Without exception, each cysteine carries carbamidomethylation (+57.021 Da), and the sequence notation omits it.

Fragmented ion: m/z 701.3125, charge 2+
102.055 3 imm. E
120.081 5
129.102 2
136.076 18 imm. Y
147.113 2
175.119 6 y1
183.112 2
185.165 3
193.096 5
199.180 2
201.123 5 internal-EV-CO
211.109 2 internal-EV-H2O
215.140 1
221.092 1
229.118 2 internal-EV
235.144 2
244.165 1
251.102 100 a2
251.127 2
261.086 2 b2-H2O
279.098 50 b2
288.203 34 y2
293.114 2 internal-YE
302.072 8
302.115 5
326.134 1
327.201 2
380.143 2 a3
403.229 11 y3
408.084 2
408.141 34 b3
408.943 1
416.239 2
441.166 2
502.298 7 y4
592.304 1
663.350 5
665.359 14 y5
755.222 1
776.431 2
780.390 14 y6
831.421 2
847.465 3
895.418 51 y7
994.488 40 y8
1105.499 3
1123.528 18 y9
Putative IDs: {"DYEVDDYVDLR": 0.99}
Modified residues: none
Theoretical neutral mass: 1400.6096 Da
Bond coverage: 9 of 10
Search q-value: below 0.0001
From protein: Proline--tRNA ligase (proS, A0A3Q8C9P8)
Position in protein: 375-385
Taxon: Liquorilactobacillus hordei

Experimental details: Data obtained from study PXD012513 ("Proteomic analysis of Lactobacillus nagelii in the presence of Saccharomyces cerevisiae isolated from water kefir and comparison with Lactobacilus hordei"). Proteins were subjected to digestion with trypsin. Peptides were fragmented with HCD and the spectra were recorded on Q Exactive HF.